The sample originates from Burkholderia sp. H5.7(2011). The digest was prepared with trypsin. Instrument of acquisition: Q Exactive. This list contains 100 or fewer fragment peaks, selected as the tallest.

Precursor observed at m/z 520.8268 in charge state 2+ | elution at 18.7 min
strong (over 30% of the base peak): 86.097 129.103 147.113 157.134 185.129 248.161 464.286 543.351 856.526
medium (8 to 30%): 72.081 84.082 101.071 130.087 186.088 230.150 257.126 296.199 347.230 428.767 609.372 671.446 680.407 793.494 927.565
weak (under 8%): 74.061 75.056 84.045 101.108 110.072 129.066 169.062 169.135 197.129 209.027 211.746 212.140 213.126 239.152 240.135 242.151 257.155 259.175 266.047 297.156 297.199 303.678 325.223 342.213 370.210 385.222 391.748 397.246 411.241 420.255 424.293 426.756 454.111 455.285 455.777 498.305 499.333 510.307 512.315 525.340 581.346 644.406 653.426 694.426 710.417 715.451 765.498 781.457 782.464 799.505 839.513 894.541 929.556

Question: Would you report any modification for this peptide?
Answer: No reportable modification.

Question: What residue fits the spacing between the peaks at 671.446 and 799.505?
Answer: The difference is 128.059, which corresponds to glutamine (Q), residue mass 128.059.

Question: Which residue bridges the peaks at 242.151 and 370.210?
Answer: With a residue mass of 128.059, glutamine (Q) matches the gap of 128.059.

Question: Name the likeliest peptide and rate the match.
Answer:
1. IAGQKPVVTK: almost certain, 99%

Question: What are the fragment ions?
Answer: {"Imm-L/I": 86.097, "y9^2+": 464.286, "y5": 543.351, "y1-H2O": 129.103, "a2": 157.134, "y2": 248.161, "b2": 185.129, "y8": 856.526, "y1": 147.113, "y8^2+": 428.767, "Imm-K-NH3": 84.082, "y6": 671.446, "y9": 927.565, "y1-NH3": 130.087, "y2-H2O": 230.150, "internal GQ": 186.088, "internal PVV": 296.199, "Imm-Q": 101.071, "b8": 793.494, "y3": 347.230, "internal AGQ": 257.126, "Imm-V": 72.081, "internal PV": 197.129, "b4": 370.210, "internal KPVV": 424.293, "Imm-T": 74.061, "b7": 694.426, "internal PVVT": 397.246, "y5-H2O": 525.340, "b3": 242.151, "b5": 498.305, "Imm-Q-NH3": 84.045, "Imm-K": 101.108, "internal PV-CO": 169.135, "internal AG": 129.066, "b9": 894.541, "y8-NH3^2+": 420.255, "y9-NH3^2+": 455.777, "internal KPV": 325.223, "y7": 799.505, "prec-NH3^2+": 512.315, "internal AGQK": 385.222, "y9-H2O^2+": 455.285, "a4": 342.213, "a8": 765.498}

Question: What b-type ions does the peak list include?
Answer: b2, b3, b4, b5, b7, b8 and b9.

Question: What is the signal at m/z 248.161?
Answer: m/z: 248.161 | Ion: y2 | Description: the last 2 residues (TK), charge 1+

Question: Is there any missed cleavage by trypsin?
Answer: No.

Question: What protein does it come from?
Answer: Large ribosomal subunit protein uL5 (rplE, A0A8I1DS95, Burkholderia cepacia), residues 60 to 69; the same sequence is also encoded elsewhere (other genes: 1).